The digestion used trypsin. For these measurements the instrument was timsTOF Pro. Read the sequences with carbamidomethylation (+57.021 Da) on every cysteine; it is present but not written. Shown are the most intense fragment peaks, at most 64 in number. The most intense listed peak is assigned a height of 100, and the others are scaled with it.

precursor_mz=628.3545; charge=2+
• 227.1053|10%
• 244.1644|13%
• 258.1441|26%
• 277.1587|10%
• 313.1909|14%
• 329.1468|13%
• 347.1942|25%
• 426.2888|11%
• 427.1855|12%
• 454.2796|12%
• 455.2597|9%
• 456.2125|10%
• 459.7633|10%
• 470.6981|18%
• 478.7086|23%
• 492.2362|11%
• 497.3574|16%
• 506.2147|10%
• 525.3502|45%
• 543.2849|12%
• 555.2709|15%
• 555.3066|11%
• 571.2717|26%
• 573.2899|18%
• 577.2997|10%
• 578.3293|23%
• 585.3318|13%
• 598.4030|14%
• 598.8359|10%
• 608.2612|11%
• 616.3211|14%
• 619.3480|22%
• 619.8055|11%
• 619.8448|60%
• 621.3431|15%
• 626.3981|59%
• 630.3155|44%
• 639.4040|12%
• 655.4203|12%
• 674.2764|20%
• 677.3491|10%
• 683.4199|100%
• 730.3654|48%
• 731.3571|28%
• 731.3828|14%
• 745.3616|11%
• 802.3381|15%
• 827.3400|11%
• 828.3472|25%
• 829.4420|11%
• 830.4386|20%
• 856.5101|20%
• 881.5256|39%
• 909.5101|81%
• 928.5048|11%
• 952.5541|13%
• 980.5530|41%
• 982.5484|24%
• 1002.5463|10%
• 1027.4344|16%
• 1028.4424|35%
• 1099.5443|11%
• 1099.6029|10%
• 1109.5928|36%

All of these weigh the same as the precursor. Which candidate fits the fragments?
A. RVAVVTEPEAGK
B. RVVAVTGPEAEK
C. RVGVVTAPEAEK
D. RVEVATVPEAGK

Choice B (RVVAVTGPEAEK).

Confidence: secure
Marked peaks: 347.1942 = y3 | 573.2899 = y5 | 630.3155 = y6 | 731.3571 = y7 | 830.4386 = y8 | 1099.6029 = y11 | 426.2888 = b4 | 525.3502 = b5 | 626.3981 = b6 | 683.4199 = b7 | 909.5101 = b9 | 455.2597 = b9²⁺ | 980.5530 = b10 | 1109.5928 = b11 | 555.3066 = b11²⁺ | 258.1441 = y2-H2O | 555.2709 = y5-H2O | 497.3574 = a5 | 598.4030 = a6 | 881.5256 = a9 | 952.5541 = a10 | 619.3480 = precursor-H2O²⁺ | 619.8448 = precursor-NH3²⁺ | 427.1855 = int PEAE